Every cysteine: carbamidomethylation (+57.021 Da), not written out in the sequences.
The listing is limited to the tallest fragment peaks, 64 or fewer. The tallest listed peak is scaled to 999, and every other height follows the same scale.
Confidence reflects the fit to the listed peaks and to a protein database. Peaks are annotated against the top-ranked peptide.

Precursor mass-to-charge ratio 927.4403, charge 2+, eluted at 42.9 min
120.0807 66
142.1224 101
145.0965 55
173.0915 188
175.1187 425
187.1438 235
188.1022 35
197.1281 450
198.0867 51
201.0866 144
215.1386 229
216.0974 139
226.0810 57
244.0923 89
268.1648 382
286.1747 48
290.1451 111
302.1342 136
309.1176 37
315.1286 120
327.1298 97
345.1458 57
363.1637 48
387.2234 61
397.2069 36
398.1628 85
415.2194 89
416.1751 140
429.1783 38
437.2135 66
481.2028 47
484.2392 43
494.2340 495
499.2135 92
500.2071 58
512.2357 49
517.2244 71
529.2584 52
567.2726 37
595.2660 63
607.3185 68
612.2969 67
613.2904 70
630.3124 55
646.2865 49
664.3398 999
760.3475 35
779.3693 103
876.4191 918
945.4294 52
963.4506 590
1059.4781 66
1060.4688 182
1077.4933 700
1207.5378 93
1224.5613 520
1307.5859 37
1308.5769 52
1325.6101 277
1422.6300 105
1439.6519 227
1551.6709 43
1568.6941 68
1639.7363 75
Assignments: 175.1187 -> y1+; 290.1451 -> y2+; 437.2135 -> y3+; 494.2340 -> y4+; 607.3185 -> y5+; 664.3398 -> y6+; 779.3693 -> y7+; 876.4191 -> y8+; 963.4506 -> y9+; 1077.4933 -> y10+; 1224.5613 -> y11+; 1325.6101 -> y12+; 1439.6519 -> y13+; 1568.6941 -> y14+; 1639.7363 -> y15+; 215.1386 -> b2+; 286.1747 -> b3+; 415.2194 -> b4+; 529.2584 -> b5+; 630.3124 -> b6+; 1059.4781 -> y10-H2O+; 1060.4688 -> y10-NH3+; 1207.5378 -> y11-NH3+; 1308.5769 -> y12-NH3+; 1422.6300 -> y13-NH3+; 1551.6709 -> y14-NH3+; 197.1281 -> b2-H2O+; 268.1648 -> b3-H2O+; 397.2069 -> b4-H2O+; 512.2357 -> b5-NH3+; 612.2969 -> b6-H2O+; 760.3475 -> b7-NH3+; 187.1438 -> a2+; 387.2234 -> a4+; 145.0965 -> int(TA-CO); 173.0915 -> int(TA); 188.1022 -> int(NT-CO); 198.0867 -> int(NT-H2O); 201.0866 -> int(AE); 216.0974 -> int(NT); 226.0810 -> int(EN-H2O); 244.0923 -> int(EN); 302.1342 -> int(TAE); 315.1286 -> int(AEN); 363.1637 -> int(NTF); 416.1751 -> int(TAEN); 120.0807 -> Imm-F
Peptide matches:
1. ITAENTFNSPDGLGFDR (prob. 0.99)
Theoretical neutral mass: 1852.8592 Da; Error: +3.7 ppm; Share of listed intensity explained: 90%; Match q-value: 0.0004; Peptide ends: one end was not made by the enzyme; Order not shown by the fragments: I1-T2

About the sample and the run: Digest: trypsin. How were the spectra acquired? On Q Exactive, using HCD.